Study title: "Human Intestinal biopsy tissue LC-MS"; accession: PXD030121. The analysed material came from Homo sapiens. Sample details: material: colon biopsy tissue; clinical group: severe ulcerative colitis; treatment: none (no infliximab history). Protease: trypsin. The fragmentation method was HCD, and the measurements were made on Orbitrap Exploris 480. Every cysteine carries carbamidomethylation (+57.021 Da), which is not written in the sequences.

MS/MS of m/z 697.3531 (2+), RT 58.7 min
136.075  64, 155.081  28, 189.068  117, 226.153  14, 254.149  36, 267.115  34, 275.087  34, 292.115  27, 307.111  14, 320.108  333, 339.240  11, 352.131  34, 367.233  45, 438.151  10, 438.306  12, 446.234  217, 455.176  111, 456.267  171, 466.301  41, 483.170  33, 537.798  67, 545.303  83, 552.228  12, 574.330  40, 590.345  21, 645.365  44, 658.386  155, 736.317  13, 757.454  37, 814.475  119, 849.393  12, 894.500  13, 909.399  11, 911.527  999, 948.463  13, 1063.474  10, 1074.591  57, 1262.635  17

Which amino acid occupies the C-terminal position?
Arginine, written R.

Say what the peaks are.
m/z 446.234: y4
m/z 545.303: y5
m/z 658.386: y6
m/z 757.454: y7
m/z 814.475: y8
m/z 911.527: y9
m/z 456.267: y9++
m/z 1074.591: y10
m/z 537.798: y10++
m/z 189.068: b2
m/z 320.108: b3
m/z 483.170: b4
m/z 736.317: b7
m/z 849.393: b8
m/z 948.463: b9
m/z 894.500: y9-NH3
m/z 292.115: a3
m/z 455.176: a4
m/z 155.081: int(PG)
m/z 254.149: int(PGV)
m/z 352.131: int(GMY)
m/z 367.233: int(PGVL)
m/z 466.301: int(PGVLV)
m/z 136.075: imm(Y)

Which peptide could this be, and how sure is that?
MGMYPGVLVPSSR
Estimated confidence: highly likely, 90%

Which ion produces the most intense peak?
m/z 911.527 = y9; the last 9 residues (PGVLVPSSR), charge 1+.

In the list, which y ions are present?
y4, y5, y6, y7, y8, y9 and y10.